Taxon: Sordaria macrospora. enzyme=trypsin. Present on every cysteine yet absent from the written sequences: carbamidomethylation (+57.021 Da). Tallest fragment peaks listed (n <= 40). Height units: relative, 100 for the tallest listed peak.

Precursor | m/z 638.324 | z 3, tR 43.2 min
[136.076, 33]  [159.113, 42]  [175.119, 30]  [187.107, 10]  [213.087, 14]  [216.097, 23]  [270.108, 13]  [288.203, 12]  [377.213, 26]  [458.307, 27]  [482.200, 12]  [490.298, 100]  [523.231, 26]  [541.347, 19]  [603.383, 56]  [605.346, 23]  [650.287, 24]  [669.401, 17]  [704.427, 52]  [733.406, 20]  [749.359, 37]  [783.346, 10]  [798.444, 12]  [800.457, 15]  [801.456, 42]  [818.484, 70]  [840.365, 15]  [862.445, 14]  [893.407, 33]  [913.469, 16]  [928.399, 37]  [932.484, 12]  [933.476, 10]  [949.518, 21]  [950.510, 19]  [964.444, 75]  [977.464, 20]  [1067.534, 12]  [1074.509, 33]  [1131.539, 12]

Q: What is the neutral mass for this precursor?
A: Subtract 1.00728 from the m/z and multiply the result by 3: 1911.950 Da.

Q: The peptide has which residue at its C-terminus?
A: Arginine [R].

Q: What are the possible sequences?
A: TADHGPAVSGAMNTIITTR (99%)

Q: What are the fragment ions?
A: 175.12 y1 | 377.21 y3 | 490.30 y4 | 603.38 y5 | 704.43 y6 | 818.48 y7 | 949.52 y8 | 482.20 b5 | 650.29 b7 | 749.36 b8 | 893.41 b10 | 964.44 b11 | 800.46 y7-H2O | 801.46 y7-NH3 | 932.48 y8-NH3 | 270.11 b3-H2O | 159.11 VS-CO internal | 187.11 VS internal | 216.10 NT internal

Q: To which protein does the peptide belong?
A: ATP citrate synthase (acl1, A0A8S8ZNB4), residues 457 to 475.

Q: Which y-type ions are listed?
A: y1, y3, y4, y5, y6, y7 and y8.

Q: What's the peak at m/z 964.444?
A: The peak at m/z 964.444 is assigned to b11, which represents the first 11 residues (TADHGPAVSGA), charge 1+.